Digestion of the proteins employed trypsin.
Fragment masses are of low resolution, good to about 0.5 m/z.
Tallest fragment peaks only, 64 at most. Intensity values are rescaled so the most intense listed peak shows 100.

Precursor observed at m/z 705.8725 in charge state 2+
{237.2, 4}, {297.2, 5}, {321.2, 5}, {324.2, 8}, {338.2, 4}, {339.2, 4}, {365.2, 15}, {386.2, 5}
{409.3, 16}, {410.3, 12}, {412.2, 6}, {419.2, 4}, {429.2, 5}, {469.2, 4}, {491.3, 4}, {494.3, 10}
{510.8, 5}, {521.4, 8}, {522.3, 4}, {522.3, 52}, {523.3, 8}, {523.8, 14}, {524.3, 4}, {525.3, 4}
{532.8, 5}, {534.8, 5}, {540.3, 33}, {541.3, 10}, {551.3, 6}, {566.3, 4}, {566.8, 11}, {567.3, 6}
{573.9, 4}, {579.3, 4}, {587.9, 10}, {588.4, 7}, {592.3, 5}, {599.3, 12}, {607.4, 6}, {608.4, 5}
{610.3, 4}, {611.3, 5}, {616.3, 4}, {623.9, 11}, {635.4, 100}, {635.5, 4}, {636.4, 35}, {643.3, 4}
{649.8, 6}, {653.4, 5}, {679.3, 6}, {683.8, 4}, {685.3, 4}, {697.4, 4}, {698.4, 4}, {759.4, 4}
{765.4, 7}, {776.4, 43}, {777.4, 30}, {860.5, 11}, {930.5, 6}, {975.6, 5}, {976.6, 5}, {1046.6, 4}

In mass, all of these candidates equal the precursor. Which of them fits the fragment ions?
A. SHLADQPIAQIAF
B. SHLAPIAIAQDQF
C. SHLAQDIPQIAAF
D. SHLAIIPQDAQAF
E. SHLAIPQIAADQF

Chosen: D (SHLAIIPQDAQAF). Count of matched b and y ions: 6 for A, 3 for B, 6 for C, 14 for D and 5 for E.

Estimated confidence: very strong, 99%
Ion assignments: {"237.2": "y2", "338.2": "b3", "365.2": "y3", "409.3": "b4", "419.2": "y4-NH3", "494.3": "a5", "522.3": "b5", "523.3": "b5 isotope", "523.8": "b10^2+", "551.3": "y5", "587.9": "b11^2+", "607.4": "a6", "635.4": "b6", "679.3": "y6", "759.4": "y7-NH3", "776.4": "y7", "860.5": "b8", "975.6": "b9", "1046.6": "b10"}